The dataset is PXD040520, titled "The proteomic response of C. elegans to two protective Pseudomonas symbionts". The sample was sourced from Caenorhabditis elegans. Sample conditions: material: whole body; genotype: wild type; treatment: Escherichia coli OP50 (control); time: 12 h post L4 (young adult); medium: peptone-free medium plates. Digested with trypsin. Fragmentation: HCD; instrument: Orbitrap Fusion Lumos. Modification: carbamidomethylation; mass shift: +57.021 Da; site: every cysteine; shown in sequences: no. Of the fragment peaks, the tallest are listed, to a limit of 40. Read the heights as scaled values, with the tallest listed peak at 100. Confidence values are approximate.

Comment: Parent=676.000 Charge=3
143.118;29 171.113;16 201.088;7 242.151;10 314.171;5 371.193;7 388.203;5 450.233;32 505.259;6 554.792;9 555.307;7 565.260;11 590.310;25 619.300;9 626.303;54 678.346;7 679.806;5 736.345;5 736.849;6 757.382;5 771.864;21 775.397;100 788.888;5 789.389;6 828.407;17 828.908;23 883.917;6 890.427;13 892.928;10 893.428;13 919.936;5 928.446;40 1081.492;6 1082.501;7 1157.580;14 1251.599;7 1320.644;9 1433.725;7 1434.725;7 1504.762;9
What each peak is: no assignments
Top hit: not identified
Precursor neutral mass: 2024.978 Da